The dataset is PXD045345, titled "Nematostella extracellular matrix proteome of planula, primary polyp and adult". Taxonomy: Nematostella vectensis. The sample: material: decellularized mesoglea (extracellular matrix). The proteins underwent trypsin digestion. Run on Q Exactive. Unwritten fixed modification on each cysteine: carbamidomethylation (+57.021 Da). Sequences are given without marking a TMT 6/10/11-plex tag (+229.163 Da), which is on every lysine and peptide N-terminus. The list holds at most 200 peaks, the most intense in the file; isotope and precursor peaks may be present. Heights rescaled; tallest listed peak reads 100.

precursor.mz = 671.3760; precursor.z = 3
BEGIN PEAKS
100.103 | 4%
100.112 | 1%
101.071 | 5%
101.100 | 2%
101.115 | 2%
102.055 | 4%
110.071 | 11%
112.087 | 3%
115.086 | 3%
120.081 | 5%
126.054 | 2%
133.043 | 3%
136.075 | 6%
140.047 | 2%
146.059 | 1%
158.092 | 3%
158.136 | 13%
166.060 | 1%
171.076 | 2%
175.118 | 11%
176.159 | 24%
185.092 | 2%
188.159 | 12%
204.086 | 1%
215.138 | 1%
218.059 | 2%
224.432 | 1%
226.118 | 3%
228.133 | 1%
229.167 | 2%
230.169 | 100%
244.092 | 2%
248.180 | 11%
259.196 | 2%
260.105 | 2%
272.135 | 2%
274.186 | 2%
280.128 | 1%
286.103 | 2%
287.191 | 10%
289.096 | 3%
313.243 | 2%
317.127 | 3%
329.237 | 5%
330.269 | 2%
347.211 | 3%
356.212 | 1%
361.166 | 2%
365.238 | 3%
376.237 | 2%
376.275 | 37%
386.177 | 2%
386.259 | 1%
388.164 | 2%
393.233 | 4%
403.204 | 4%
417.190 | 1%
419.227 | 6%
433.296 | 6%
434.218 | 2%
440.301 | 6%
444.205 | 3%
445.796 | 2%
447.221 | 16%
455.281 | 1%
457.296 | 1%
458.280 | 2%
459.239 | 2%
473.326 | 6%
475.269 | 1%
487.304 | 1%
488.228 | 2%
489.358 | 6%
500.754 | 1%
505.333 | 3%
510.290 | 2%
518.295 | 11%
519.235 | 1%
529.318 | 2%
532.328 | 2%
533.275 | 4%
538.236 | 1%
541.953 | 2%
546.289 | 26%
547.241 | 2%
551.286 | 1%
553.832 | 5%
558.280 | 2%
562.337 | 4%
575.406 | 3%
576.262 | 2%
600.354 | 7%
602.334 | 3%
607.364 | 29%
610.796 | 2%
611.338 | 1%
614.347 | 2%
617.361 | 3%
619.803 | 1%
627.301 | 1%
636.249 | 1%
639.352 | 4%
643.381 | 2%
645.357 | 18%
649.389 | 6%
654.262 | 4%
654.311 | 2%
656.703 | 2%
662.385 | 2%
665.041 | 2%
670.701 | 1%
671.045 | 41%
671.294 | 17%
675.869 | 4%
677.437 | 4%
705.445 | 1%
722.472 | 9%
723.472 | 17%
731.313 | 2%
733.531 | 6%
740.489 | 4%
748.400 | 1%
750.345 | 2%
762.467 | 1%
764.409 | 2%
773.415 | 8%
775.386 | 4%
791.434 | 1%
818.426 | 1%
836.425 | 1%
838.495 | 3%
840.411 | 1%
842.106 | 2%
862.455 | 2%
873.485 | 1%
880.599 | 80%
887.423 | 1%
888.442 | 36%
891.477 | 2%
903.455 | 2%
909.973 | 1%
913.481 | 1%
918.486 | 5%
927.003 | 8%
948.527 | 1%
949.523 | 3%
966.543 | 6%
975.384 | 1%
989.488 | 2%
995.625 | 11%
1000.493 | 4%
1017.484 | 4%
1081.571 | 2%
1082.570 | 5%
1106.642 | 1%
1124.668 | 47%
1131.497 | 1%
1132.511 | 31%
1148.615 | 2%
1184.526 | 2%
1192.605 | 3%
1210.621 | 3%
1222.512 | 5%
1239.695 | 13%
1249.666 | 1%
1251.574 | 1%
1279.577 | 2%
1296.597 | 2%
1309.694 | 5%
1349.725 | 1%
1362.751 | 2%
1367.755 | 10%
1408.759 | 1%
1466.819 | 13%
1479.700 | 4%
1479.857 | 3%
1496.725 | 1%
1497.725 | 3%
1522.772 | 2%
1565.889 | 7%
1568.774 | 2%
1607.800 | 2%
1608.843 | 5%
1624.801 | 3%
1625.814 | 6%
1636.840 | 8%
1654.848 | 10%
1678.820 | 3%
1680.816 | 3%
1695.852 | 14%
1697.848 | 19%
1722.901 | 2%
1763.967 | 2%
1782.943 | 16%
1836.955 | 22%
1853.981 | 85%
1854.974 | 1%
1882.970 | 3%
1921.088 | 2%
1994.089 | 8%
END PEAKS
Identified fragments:
  230.169 intact tag
  880.599 y3
  1124.668 y5
  376.275 y1
  888.442 b6
  1132.511 b8
  546.289 b3
  645.357 b4
  447.221 b2
  1466.819 y8
  1239.695 y6
  518.295 a3
  995.625 y4
  1367.755 y7
  287.191 b1
  773.415 b5
  1636.840 b10
  1565.889 y9
  733.531 y2
  419.227 a2
  1608.843 a10
  101.071 immonium Q
  553.832 y5-H2O 2+
  120.081 immonium F
  1017.484 b7
  102.055 immonium E
  675.869 y7-NH3 2+
  617.361 a4
  133.043 immonium C(cam)
  1279.577 b9
  259.196 a1
  989.488 a7
First choice: GCVVQDEDFKK
Probability correct: 0.99
Chemical formula: C80[13C]12H149N18[15N]3O26S | Theoretical neutral mass: 2011.1017 Da | Backbone bonds with an ion: 10 of 10 | Source protein: Uncharacterized protein (NEMVEDRAFT_v1g193231, A7ST22) | Neutral mass: 2011.106 Da